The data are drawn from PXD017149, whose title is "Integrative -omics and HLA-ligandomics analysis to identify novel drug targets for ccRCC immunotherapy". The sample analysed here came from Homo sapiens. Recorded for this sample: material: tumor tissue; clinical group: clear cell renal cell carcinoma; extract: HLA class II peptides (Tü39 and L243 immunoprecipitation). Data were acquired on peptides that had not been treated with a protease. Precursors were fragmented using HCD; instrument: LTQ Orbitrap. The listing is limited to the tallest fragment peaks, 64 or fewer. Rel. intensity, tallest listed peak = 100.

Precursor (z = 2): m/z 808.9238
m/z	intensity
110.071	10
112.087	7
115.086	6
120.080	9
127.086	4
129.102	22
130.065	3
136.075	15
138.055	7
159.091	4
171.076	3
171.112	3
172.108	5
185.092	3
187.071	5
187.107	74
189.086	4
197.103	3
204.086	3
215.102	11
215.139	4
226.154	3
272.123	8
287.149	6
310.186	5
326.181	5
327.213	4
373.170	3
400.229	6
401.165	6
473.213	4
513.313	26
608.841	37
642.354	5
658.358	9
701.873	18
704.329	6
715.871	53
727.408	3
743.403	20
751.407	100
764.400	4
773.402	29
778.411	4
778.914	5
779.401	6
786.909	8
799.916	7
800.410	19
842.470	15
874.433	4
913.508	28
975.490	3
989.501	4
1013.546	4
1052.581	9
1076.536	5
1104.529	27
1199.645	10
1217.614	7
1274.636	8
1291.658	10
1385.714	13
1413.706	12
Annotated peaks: {"187.107": "y2", "400.229": "y4", "513.313": "y5", "642.354": "y6", "743.403": "y7", "842.470": "y8", "913.508": "y9", "608.841": "y11^2+", "701.873": "y13^2+", "751.407": "y14^2+", "215.102": "b2", "272.123": "b3", "401.165": "b4", "704.329": "b6", "874.433": "b8", "975.490": "b9", "1104.529": "b10", "1217.614": "b11", "1274.636": "b12", "715.871": "b13^2+", "764.400": "b14^2+", "326.181": "y3-17", "1052.581": "y10-17", "1199.645": "y11-17", "1385.714": "y13-17", "1413.706": "b13-17", "373.170": "a4", "1076.536": "a10", "799.916": "precursor-18^2+", "800.410": "precursor-17^2+", "171.112": "internal AV", "187.071": "internal GE", "327.213": "internal RAV", "112.087": "Imm-R-17", "120.080": "Imm-F"}
Candidates: {"DVGEFRAVTELGRPA": 0.99}
Mods: none
Calculated mass: 1615.8318 Da
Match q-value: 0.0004
Protein: HLA class II histocompatibility antigen, DP beta 1 chain (HLA-DPB1, P04440)
Location: 70-84
Observed mass: 1615.833 Da
Stretches of unproven order: F5-R6